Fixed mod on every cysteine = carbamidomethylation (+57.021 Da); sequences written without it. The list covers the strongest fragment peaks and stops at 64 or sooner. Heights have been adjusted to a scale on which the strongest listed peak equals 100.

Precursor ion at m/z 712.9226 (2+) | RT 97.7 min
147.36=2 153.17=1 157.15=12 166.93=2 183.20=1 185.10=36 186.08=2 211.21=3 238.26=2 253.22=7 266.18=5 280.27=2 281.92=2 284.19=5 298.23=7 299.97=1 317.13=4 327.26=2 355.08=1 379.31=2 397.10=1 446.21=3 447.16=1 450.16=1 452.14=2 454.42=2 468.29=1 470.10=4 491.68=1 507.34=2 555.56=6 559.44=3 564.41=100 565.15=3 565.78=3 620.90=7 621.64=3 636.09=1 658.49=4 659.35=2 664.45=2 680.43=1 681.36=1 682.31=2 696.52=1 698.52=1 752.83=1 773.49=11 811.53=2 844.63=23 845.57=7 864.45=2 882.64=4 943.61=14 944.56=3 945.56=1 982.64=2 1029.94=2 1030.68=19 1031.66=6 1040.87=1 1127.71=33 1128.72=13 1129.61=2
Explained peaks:
m/z 147.36: y_1
m/z 317.13: y_3
m/z 446.21: y_4
m/z 559.44: y_5
m/z 658.49: y_6
m/z 773.49: y_7
m/z 844.63: y_8
m/z 943.61: y_9
m/z 1030.68: y_10
m/z 1127.71: y_11
m/z 564.41: y_11 2+
m/z 620.90: y_12 2+
m/z 185.10: b_2
m/z 298.23: b_3
m/z 157.15: a_2
m/z 447.16: y_4 isotope
m/z 659.35: y_6 isotope
m/z 845.57: y_8 isotope
m/z 944.56: y_9 isotope
m/z 1031.66: y_10 isotope
m/z 1128.72: y_11 isotope
Proposed peptide: LALPSVADVIEAVK
Reliability: 99%
Also possible: -
PTMs: none | Molecular formula: C65H113N15O20 | Calculated monoisotopic mass: 1423.8286 Da | Bonds covered: 11 of 13 | Neutral mass: 1423.831 Da | Stretches of unproven order: L1-A2, A12-V13

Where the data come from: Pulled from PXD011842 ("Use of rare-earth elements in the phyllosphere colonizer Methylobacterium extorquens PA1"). The specimen is from Methylorubrum extorquens PA1. Recorded for this sample: strain: PA1; material: bacterial cells. The enzyme used for digestion was trypsin. The instrument in this experiment was Orbitrap Fusion; ions were fragmented by HCD. Low-resolution MS/MS; allow 0.5 m/z on fragment masses.